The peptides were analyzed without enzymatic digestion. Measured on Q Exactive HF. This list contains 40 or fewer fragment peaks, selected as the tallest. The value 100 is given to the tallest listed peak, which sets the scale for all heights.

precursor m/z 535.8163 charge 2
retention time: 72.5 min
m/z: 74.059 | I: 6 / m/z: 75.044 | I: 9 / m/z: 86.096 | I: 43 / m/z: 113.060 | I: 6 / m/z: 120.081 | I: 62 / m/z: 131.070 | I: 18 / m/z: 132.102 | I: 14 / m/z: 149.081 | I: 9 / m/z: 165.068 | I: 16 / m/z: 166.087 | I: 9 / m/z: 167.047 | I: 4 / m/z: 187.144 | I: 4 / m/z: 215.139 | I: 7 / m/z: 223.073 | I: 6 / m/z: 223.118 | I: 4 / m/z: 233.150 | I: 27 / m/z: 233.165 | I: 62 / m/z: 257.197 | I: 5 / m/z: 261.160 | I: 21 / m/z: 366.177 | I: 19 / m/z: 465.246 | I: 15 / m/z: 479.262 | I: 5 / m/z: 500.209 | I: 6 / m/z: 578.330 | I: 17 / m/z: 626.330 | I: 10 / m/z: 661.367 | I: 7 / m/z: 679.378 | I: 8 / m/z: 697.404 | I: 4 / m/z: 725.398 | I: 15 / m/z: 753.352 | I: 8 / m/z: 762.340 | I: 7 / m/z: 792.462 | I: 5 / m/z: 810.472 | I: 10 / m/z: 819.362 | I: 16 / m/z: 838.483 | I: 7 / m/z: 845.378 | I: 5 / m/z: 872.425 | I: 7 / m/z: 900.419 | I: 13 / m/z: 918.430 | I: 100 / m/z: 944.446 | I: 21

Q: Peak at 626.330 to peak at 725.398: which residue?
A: Between the peaks lies a gap of 99.068, matching valine (V), for which the residue mass is 99.068.

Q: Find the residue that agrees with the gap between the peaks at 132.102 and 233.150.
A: The peaks are 101.048 apart, matching threonine (T) with residue mass 101.048.

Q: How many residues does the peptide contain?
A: A total of 9 residues.

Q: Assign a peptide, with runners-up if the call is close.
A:
1. FLVEHVLTL (0.90)
2. IFGFIFLTL (0.05)
More than one peptide fits the precursor and some of the fragments.

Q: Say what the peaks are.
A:
132.102 → y1+
233.150 → y2+
810.472 → y7+
261.160 → b2+
626.330 → b5+
725.398 → b6+
838.483 → b7+
215.139 → y2-H2O+
792.462 → y7-H2O+
233.165 → a2+
697.404 → a6+
366.177 → internal-VEH
465.246 → internal-VEHV
479.262 → internal-LVEH
74.059 → Imm-T
86.096 → Imm-L/I
120.081 → Imm-F

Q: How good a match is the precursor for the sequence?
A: The theoretical m/z is 535.8159, which gives an error of +0.8 ppm.

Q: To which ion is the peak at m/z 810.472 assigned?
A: That's y7+ at m/z 810.472, in other words the last 7 residues (VEHVLTL), charge 1+.